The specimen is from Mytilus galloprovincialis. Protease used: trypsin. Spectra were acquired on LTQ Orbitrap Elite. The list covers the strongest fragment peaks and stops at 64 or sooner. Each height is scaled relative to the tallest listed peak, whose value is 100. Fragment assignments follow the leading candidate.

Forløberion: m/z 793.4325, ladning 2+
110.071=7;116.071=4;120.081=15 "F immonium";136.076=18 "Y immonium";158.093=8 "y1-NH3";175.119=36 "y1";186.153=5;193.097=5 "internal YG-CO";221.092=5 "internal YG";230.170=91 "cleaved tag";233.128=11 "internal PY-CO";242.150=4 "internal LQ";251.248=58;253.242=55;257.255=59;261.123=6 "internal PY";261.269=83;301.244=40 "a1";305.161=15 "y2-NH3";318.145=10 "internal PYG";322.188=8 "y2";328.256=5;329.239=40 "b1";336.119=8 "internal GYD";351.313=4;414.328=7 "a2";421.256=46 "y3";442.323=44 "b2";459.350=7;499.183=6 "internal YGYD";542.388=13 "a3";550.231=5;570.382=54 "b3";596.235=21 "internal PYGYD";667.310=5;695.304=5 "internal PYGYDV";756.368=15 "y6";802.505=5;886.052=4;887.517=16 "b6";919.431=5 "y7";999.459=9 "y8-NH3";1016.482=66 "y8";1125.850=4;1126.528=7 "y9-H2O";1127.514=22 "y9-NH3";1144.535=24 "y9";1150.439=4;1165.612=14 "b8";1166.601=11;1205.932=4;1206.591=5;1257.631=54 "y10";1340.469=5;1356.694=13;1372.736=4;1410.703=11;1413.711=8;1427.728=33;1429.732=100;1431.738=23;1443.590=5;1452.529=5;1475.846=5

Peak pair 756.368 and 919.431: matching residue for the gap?
A gap of 163.063 fits tyrosine (Y), residue mass 163.063.

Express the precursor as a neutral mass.
The m/z less the proton mass (1.00728), all multiplied by 2, is 1584.850 Da.

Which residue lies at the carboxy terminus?
R = arginine.

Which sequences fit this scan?
[TMT6plex]-VLQPYGYDVFR
Confidence: firm, 99%
Could also be: none found

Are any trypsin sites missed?
Count: 0.